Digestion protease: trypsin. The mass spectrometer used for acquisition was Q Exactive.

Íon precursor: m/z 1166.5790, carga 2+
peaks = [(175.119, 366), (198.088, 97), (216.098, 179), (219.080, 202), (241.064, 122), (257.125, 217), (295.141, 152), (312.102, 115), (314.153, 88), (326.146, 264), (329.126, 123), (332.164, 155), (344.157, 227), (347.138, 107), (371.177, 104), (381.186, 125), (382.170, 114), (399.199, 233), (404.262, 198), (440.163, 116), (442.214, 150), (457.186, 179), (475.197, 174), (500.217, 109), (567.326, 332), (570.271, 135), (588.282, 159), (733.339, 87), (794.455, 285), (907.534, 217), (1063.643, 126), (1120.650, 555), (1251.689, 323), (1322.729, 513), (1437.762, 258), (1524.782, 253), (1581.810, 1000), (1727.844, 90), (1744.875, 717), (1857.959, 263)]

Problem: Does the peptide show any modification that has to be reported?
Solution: No, nothing to report.

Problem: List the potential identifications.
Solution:
  GAQSMLYGSDAMGGVINIYTKR (confidence 0.99)

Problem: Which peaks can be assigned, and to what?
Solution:
1581.810	y15
1744.875	y16
1120.650	y10
1322.729	y12
175.119	y1
567.326	y4
1251.689	y11
794.455	y6
326.146	b4-H2O
1857.959	y17
1437.762	y13
1524.782	y14
344.157	b4
907.534	y7
257.125	b3
219.080	internal-SM
404.262	y3
457.186	b5-H2O
216.098	internal-QS
475.197	b5
588.282	b6
332.164	internal-SML
570.271	b6-H2O
329.126	internal-QSM-H2O
347.138	internal-QSM
198.088	internal-QS-H2O
1727.844	y16-NH3
314.153	internal-SML-H2O
733.339	b7-H2O

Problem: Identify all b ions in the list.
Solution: b3, b4, b5 and b6.

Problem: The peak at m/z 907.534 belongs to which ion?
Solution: mz=907.534; ion=y7; description=the last 7 residues (INIYTKR), charge 1+